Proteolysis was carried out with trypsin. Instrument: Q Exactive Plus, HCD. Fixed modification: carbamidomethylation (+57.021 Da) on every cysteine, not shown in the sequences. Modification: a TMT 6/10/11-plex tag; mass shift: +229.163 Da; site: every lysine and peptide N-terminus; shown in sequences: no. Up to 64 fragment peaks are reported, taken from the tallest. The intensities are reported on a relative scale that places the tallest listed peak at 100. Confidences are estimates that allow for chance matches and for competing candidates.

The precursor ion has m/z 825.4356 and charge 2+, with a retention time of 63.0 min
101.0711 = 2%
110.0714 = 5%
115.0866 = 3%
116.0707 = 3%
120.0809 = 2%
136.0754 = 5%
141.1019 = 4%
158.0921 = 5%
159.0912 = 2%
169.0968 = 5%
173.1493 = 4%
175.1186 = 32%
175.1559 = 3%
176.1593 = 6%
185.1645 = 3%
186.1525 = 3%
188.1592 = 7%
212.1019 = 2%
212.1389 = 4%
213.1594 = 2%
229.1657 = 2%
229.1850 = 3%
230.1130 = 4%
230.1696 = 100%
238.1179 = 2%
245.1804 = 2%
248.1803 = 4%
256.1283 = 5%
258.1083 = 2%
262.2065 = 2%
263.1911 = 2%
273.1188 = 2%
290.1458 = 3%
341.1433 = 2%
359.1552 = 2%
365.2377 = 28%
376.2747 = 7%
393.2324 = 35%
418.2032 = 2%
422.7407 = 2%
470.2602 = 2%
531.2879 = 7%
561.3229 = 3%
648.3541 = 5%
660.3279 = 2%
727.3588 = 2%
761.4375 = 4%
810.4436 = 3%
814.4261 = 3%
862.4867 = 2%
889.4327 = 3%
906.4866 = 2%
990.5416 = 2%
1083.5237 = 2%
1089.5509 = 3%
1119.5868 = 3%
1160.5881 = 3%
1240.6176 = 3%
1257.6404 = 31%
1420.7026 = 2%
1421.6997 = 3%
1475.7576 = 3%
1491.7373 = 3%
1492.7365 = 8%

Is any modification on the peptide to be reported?
No modifications to list.

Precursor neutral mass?
1648.857 Da, found by subtracting 1.00728 from the m/z and multiplying the difference by 2.

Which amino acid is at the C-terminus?
Arginine, written R.

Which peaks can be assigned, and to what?
| m/z | ion |
|---|---|
| 230.1696 | cleaved tag |
| 393.2324 | b(1) |
| 175.1186 | y(1) |
| 1257.6404 | y(11) |
| 365.2377 | a(1) |
| 531.2879 | y(4) |
| 648.3541 | b(4) |
| 158.0921 | y(1)-NH3 |
| 136.0754 | imm(Y) |
| 169.0968 | int(PA) |
| 256.1283 | int(PAS) |
| 761.4375 | b(5) |
| 230.1130 | int(TQ) |
| 141.1019 | int(PA-CO) |
| 561.3229 | b(3) |
| 889.4327 | y(7) |
| 1089.5509 | y(9) |
| 1240.6176 | y(11)-NH3 |
| 1119.5868 | b(8) |
| 1160.5881 | y(10) |
| 290.1458 | y(2) |
| 1475.7576 | b(11) |
| 862.4867 | b(6) |
| 273.1188 | y(2)-NH3 |
| 101.0711 | imm(Q) |
| 660.3279 | y(5) |
| 359.1552 | int(TQE) |
| 238.1179 | int(PAS-H2O) |
| 341.1433 | int(TQE-H2O) |
| 212.1019 | int(TQ-H2O) |
| 990.5416 | b(7) |
| 258.1083 | int(QE) |
| 418.2032 | y(3) |
| 470.2602 | int(PASLT) |

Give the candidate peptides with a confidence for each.
YPASLTQELQDR - firm

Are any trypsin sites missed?
No site was missed.

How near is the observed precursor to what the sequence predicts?
The expected m/z is 825.4384, making the error -3.4 ppm.

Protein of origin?
Protein mono-ADP-ribosyltransferase PARP9 (Parp9, Q8CAS9), residues 653 to 664.

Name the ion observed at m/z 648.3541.
Identity of m/z 648.3541: b(4) - the first 4 residues (YPAS), charge 1+.